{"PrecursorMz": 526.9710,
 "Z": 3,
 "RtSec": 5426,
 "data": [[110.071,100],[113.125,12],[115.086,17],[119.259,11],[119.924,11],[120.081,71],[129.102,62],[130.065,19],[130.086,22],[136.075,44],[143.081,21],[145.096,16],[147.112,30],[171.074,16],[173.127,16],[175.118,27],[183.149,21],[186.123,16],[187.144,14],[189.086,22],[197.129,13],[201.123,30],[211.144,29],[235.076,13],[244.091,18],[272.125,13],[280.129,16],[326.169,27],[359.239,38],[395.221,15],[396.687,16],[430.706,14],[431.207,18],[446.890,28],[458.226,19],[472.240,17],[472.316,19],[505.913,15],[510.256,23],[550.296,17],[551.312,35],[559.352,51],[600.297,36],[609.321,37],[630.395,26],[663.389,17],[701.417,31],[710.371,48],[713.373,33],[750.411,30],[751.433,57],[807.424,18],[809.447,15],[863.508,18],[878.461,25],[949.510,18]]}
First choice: AEGIHLSVAAASIIAR
Probability: 90%
Other possibilities: none
Modifications: none; Monoisotopic mass: 1577.8889 Da; Precursor mass error: +1.4 ppm; Share of listed intensity explained: 25%; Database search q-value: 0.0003; From protein: Ribonuclease HIII (rnhC, A0ABM7DWU9); Position in protein: 234-249; Organism: Bacillus atrophaeus; Precursor neutral mass: 1577.891 Da
Labelled peaks: Imm-H (110.071); y1+ (175.118); y3+ (359.239); b8-H2O++ (395.221); y4+ (472.316); y5+ (559.352); y6+ (630.395); y7+ (701.417); b8+ (807.424); b9+ (878.461); b10+ (949.510)
Further peaks fit a co-eluting peptide: NKEDILISLFKEK/3 at m/z 526.30, with y1+ (147.112); y4+ (551.312); b5+ (600.297); b6+ (713.373); y6+ (751.433)

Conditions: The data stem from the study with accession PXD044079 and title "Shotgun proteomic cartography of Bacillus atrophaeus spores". The biological source of the sample is Bacillus atrophaeus ATCC 9372. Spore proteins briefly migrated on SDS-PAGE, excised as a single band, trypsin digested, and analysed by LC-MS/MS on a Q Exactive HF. The sample was digested using trypsin. Acquisition instrument: Q Exactive HF.